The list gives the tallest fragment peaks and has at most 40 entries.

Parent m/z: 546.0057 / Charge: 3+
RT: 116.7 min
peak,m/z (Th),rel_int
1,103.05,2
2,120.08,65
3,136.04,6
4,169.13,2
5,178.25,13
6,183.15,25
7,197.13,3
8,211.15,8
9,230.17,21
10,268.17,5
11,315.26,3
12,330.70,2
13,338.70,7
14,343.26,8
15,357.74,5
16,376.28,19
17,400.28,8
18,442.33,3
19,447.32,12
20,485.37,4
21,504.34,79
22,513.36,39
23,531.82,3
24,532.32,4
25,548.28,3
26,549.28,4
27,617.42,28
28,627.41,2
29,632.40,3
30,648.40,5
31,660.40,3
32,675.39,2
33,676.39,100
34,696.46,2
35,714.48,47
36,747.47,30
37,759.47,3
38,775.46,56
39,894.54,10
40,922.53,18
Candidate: (tmt)-LGLM(diox)VFPLGAK(tmt), fairly confident, 90%
Formula: C71[13C]8H132N14[15N]2O18S
Calculated monoisotopic mass: 1634.9835 Da
Precursor error: +7.2 ppm
Matched intensity: 90%
Bonds covered: 10 of 10
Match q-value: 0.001
Protein's organism: Desulfitobacterium hafniense
Precursor neutral mass: 1634.995 Da
Annotated peaks:
- 376.28: y1 +K(tmt)
- 447.32: y2 +A
- 504.34: y3 +G
- 617.42: y4 +L
- 714.48: y5 +P
- 357.74: y5(2+)
- 343.26: b1 +(tmt)-L
- 400.28: b2 +G
- 513.36: b3 +L
- 676.39: b4 +M(diox)
- 775.46: b5 +V
- 922.53: b6 +F
- 315.26: a1
- 485.37: a3
- 648.40: a4
- 747.47: a5
- 894.54: a6
- 183.15: internal-PL-CO
- 211.15: internal-PL
- 268.17: internal-PLG
- 120.08: Imm-F
- 230.17: whole tag

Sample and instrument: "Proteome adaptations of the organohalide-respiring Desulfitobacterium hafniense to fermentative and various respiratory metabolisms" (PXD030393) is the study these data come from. The sample was obtained from Desulfitobacterium hafniense DCB-2. The sample: strain: DCB-2; material: cells; extract: OFF-Gel peptide fraction; fraction: 12. The protein sample was treated with trypsin for digestion. The peptide ions were fragmented by HCD; the mass spectrometer was Orbitrap Fusion Lumos.